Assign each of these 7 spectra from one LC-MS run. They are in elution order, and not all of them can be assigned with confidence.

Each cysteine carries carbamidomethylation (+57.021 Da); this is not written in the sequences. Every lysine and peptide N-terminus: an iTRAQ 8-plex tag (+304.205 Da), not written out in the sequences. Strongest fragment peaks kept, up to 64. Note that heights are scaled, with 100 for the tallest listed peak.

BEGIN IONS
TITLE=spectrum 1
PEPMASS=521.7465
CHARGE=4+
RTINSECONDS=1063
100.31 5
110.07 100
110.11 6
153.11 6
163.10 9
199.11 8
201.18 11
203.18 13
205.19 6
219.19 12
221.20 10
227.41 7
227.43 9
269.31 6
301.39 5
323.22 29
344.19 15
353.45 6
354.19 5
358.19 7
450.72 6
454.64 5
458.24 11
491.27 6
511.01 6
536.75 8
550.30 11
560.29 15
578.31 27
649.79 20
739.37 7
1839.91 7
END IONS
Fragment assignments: no assignments
Leading candidate: no confident match
Measured neutral mass: 2082.957 Da

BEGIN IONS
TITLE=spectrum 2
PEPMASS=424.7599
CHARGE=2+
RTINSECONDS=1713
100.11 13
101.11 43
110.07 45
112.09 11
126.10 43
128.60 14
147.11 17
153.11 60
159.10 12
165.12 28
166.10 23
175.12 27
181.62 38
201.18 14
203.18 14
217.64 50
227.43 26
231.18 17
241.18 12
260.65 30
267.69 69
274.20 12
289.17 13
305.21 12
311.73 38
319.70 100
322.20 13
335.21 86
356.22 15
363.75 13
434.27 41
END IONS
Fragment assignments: no assignments
Leading candidate: unknown
Measured neutral mass: 847.505 Da

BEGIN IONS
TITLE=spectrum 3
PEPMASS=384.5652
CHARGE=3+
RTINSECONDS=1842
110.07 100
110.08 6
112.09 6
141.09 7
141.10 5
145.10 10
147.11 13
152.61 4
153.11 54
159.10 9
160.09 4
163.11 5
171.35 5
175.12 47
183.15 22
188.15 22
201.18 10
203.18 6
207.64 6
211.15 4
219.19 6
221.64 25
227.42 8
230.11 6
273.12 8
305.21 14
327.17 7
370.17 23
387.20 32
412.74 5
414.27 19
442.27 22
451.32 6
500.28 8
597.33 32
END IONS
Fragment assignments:
y1 +R	175.12
y3 +PD	387.20
y4 +L	500.28
y5 +P	597.33
b1 +H	442.27
b1(2+)	221.64
y2-NH3	273.12
y3-NH3	370.17
a1	414.27
H immonium	110.07
R-NH3 immonium	112.09
intact tag	305.21
Leading candidate: HLPLPDR
Certainty: moderate
Measured neutral mass: 1150.674 Da

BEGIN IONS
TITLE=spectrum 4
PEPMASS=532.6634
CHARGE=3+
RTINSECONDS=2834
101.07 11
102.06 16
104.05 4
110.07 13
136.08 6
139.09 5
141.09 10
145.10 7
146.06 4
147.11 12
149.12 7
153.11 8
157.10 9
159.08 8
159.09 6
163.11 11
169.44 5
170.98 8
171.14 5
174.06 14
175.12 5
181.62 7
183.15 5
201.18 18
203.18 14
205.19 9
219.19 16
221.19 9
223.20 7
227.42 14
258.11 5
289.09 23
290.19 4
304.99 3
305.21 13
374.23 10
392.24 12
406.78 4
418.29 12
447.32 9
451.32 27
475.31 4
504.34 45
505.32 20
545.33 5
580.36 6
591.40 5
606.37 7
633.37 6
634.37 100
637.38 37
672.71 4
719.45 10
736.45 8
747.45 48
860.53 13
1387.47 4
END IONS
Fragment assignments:
y1 +K	451.32
y2 +E	580.36
y3 +G	637.38
y4 +V	736.45
b1 +S	392.24
b3 +LE	634.37
b4 +L	747.45
b5 +L	860.53
a3	606.37
a4	719.45
E immonium	102.06
intact tag	305.21
Leading candidate: SLELLVGEK
Certainty: very strong
Modifications: only the fixed ones | Error: -4.5 ppm | Matched intensity: 42% | Backbone bonds with an ion: 7 of 8 | Measured neutral mass: 1594.968 Da | Stretches of unproven order: L2-E3

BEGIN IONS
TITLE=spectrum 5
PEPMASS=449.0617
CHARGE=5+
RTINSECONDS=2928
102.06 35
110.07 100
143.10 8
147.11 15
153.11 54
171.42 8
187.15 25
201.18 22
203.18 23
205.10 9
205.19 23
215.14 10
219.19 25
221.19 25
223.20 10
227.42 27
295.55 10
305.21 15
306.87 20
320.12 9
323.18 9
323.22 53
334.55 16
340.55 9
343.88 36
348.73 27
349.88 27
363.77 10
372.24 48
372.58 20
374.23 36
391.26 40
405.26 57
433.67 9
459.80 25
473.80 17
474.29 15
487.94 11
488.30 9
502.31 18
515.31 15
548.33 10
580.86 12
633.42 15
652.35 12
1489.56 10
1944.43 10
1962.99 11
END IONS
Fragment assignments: no assignments
Leading candidate: not identified
Measured neutral mass: 2240.272 Da

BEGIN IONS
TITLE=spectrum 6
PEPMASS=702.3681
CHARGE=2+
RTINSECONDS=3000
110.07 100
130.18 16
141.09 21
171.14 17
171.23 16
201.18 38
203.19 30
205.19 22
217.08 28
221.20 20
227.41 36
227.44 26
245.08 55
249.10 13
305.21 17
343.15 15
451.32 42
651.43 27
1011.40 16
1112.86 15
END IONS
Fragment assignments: no assignments
Leading candidate: unknown
Measured neutral mass: 1402.722 Da

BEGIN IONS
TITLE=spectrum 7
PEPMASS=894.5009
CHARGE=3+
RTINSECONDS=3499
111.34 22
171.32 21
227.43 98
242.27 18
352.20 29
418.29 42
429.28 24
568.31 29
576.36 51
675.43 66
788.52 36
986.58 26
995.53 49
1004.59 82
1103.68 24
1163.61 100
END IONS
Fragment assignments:
y10	995.53
y12 +PA	1163.61
b1 +L	418.29
b3 +SA	576.36
b4 +V	675.43
b5 +I	788.52
b7 +SE	1004.59
b8 +V	1103.68
y3-NH3	352.20
b7-H2O	986.58
Leading candidate: LSAVISEVVSQTPAPTTQAAGPPR
Certainty: strong
Modifications: only the fixed ones | Error: +4.0 ppm | Matched intensity: 70% | Backbone bonds with an ion: 8 of 23 | Measured neutral mass: 2680.481 Da | Stretches of unproven order: S2-A3, S6-E7, V9-T12, P13-A14, P15-R24

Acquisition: Species of origin: Capra hircus. Sample details: strain: Anhui white goat; material: ovary; itraq mix: prepubertal and pubertal ovaries. The proteins had been digested by trypsin. The experiment used Q Exactive HF as its mass spectrometer.